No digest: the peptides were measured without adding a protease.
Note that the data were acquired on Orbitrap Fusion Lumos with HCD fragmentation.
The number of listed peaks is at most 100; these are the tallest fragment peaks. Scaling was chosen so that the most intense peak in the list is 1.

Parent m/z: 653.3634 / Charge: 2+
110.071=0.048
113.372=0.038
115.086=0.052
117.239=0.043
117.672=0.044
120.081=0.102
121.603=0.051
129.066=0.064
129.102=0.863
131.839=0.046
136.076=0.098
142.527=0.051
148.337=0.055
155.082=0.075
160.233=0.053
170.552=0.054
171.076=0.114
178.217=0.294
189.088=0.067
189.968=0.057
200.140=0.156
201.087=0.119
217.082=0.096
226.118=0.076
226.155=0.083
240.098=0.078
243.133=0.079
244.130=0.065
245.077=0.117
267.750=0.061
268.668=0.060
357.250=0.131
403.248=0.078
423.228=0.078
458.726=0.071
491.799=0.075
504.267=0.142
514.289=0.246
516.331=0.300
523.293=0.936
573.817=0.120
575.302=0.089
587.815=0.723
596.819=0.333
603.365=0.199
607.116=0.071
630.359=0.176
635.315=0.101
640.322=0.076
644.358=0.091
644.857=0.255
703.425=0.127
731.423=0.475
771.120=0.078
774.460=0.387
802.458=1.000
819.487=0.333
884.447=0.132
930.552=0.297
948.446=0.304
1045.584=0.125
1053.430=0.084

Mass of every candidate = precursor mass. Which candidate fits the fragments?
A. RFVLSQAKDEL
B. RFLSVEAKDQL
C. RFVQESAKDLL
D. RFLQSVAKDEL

Option A, RFVLSQAKDEL. Matched b and y ions per candidate: 11 for A, 3 for B, 3 for C and 8 for D.

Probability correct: 99%
Peak labels: 120.081: imm. F | 200.140: internal-AK | 217.082: internal-DE-CO | 243.133: y2-H2O | 244.130: internal-KD | 245.077: internal-DE | 403.248: b3 | 504.267: y4 | 514.289: b9-H2O++ | 516.331: b4 | 523.293: b9++ | 575.302: y5 | 587.815: b10++ | 603.365: b5 | 644.358: prec-H2O++ | 644.857: prec-NH3++ | 703.425: a6 | 731.423: b6 | 774.460: a7 | 802.458: b7 | 930.552: b8 | 1045.584: b9